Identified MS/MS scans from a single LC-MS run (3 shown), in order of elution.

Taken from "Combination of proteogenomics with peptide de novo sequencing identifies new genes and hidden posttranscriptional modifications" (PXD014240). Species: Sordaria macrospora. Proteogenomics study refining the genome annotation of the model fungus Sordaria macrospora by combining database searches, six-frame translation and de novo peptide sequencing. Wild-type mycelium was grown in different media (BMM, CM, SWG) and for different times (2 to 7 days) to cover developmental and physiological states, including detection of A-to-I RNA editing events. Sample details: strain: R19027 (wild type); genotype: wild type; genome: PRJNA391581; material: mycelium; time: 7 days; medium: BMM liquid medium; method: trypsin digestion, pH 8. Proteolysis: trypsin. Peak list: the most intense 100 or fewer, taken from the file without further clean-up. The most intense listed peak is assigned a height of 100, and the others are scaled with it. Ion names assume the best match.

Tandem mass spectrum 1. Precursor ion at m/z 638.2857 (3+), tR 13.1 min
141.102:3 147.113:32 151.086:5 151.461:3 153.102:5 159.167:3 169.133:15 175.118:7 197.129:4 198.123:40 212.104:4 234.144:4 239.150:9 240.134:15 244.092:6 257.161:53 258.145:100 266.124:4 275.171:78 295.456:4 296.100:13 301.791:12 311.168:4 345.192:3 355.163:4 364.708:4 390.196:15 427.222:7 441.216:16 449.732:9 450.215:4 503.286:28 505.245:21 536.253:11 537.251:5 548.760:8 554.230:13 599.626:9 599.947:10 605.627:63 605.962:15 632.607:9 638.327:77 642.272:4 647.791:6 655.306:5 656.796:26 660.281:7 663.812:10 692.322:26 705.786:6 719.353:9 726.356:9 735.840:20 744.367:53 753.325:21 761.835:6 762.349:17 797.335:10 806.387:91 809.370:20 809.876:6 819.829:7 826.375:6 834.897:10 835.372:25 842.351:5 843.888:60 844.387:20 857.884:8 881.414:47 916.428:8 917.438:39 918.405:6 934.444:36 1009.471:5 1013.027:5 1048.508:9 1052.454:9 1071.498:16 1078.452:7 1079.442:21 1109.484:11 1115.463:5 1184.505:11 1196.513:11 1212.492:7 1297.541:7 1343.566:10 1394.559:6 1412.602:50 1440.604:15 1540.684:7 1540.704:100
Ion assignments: y1 +K 147.113; y2 +Q 275.171; y3 +D 390.196; y4 +L 503.286; y6 +TD 719.353; y7 +S 806.387; y8 +Q 934.444; y9 +H 1071.498; y9 2+ 536.253; y12 2+ +PSA 663.812; y13 2+ +G 692.322; y14 2+ +S 735.840; y15 2+ +F 809.370; b2 +KS(+79.97) 296.100; b8 842.351; b10 2+ +HQ 554.230; b13 2+ +STD 705.786; b15 2+ +LD 819.829; y2-H2O 257.161; y2-NH3 258.145; y8-H2O 916.428; y12-NH3 2+ 655.306; y16-H3PO4 2+ 843.888; b2-H3PO4 198.123; b3-H3PO4 345.192; b8-H3PO4 744.367; b9-H3PO4 881.414; b9-H3PO4 2+ 441.216; b10-H3PO4 1009.471; b10-H3PO4 2+ 505.245; b11-H3PO4 2+ 548.760; b13-H3PO4 2+ 656.796; b14-H2O 2+ 753.325; b15-H3PO4 1540.704; p-H3PO4 3+ 605.627; p-NH3 3+ 632.607; internal-DQ 244.092; internal-HQ 266.124; p-H3PO4 3+ iso1 605.962; y15 2+ iso1 809.876; y16-H3PO4 2+ iso1 844.387
Rank 1: KS(+79.97)FSGPSAHQSTDLDQK [confident]

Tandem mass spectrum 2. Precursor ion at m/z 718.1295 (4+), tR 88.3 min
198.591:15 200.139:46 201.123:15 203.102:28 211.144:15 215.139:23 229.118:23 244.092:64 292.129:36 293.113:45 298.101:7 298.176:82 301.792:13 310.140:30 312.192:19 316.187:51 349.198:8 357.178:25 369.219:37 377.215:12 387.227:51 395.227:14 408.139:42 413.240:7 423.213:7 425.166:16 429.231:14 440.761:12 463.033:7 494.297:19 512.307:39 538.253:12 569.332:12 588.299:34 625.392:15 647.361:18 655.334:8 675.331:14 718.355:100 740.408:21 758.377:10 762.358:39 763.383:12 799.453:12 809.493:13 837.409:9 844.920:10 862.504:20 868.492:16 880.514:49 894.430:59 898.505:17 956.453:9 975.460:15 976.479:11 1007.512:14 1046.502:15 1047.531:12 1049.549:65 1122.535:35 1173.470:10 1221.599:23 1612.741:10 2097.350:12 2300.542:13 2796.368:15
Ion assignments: y5 588.299; y6 +S 675.331; y7 +S 762.358; y10 +GGV 975.460; y11 +A 1046.502; b2 +N(+0.98)I 229.118; b3 +Q 357.178; b11 2+ 647.361; y17-NH3 2+ 844.920; y18-NH3 2+ 894.430; a2 201.123
Rank 1: N(+0.98)IQAWRPVVVEVLNGFAGGVSSPNTEK [probable]

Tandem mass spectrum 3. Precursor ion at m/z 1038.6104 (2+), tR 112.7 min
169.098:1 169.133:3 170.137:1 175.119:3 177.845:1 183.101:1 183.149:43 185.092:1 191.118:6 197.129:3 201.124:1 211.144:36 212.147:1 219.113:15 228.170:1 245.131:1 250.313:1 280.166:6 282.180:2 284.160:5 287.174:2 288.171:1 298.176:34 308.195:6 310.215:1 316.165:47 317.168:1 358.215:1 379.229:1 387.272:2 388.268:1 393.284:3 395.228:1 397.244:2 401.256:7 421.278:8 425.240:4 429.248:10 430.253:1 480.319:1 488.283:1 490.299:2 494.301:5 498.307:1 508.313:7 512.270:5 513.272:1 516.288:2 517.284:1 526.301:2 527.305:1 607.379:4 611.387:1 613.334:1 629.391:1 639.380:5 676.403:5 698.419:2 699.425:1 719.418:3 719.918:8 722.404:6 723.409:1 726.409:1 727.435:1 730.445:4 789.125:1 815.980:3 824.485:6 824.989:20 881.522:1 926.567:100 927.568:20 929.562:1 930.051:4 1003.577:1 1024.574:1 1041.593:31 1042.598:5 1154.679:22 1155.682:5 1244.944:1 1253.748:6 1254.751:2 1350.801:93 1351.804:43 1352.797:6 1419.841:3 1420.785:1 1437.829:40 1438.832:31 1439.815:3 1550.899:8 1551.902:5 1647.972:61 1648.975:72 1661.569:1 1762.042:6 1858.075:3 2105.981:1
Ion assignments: y1 +R 175.119; y3 +VI 387.272; y5 +LE 629.391; y6 +T 730.445; y8 +PV 926.567; y9 +D 1041.593; y10 +I 1154.679; y11 +V 1253.748; y12 +P 1350.801; y13 +S 1437.829; y13 2+ 719.418; y14 +I 1550.899; y15 +P 1647.972; y15 2+ 824.485; y17 +PL 1858.075; y17 2+ 929.562; b2 +AF 219.113; b3 +P 316.165; b4 +L 429.248; b5 +P 526.301; b6 +I 639.380; b7 +S 726.409; y4-H2O 498.307; y5-H2O 611.387; y9-NH3 1024.574; y13-H2O 1419.841; y13-NH3 1420.785; y15-NH3 2+ 815.980; a2 191.118; a3 288.171; a4 401.256; a7 698.419; internal-PV-CO 169.133; internal-PL-CO 183.149; internal-SP 185.092; internal-PV 197.129; internal-IS 201.124; internal-PL 211.144; internal-PIS-H2O 280.166; internal-SPV 284.160; internal-PIS 298.176; internal-PLP 308.195; internal-PVI 310.215; internal-FPL 358.215; internal-PISP 395.228; internal-ISPV 397.244; internal-PLPI 421.278; internal-PVID 425.240; internal-PLPIS 508.313; internal-PISPVI 607.379; internal-PV-CO iso1 170.137; internal-PL iso1 212.147; b3 iso1 317.168; b4 iso1 430.253; b5 iso1 527.305; a7 iso1 699.425; y8 iso1 927.568; y9 iso1 1042.598; y10 iso1 1155.682; y11 iso1 1254.751; y12 iso1 1351.804; y12 iso2 1352.797; y13 iso1 1438.832; y14 iso1 1551.902; y15 iso1 1648.975
Rank 1: AFPLPISPVIDPVTLEVIR [confident]